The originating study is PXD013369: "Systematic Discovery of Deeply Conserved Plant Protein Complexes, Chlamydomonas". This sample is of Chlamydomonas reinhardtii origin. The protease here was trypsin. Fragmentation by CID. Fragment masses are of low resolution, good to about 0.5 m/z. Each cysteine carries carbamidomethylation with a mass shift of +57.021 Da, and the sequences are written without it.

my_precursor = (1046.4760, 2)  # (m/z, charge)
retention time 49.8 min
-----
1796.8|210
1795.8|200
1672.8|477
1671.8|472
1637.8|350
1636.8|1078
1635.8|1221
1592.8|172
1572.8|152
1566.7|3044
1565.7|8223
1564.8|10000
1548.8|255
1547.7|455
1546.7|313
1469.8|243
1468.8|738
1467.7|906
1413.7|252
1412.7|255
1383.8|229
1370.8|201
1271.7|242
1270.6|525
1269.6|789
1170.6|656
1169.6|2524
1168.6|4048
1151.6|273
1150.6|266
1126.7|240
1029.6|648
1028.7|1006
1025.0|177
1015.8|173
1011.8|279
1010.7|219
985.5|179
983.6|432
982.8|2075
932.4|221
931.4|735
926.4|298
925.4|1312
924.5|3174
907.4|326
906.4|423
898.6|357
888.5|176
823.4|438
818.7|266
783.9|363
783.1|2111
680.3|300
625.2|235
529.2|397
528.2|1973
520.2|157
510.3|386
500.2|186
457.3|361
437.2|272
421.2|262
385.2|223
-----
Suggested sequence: AGPACAPPTTPFPFCVCNK - confident, 99%
Error: -0.1 ppm | Share of listed intensity explained: 77% | Bond coverage: 11 of 18 | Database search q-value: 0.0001 | Measured neutral mass: 2090.937 Da
Peak identities:
* 421.2 = y3
* 457.3 = b5
* 510.3 = b6-H2O
* 520.2 = y4
* 528.2 = b6
* 529.2 = b6 iso1
* 625.2 = b7
* 680.3 = y5
* 783.1 = y13 2+
* 823.4 = b9
* 898.6 = y15 2+
* 924.5 = y7 or b10
* 982.8 = y17 2+
* 1150.6 = b12-H2O
* 1168.6 = y9
* 1169.6 = y9 iso1
* 1269.6 = y10
* 1270.6 = y10 iso1
* 1370.8 = y11
* 1412.7 = b14
* 1413.7 = b14 iso1
* 1467.7 = y12
* 1468.8 = y12 iso1
* 1546.7 = y13-H2O
* 1547.7 = y13-NH3
* 1548.8 = y13-NH3 iso1
* 1564.8 = y13
* 1565.7 = y13 iso1
* 1572.8 = b15
* 1635.8 = y14
* 1636.8 = y14 iso1
* 1671.8 = b16
* 1672.8 = b16 iso1
* 1795.8 = y15
* 1796.8 = y15 iso1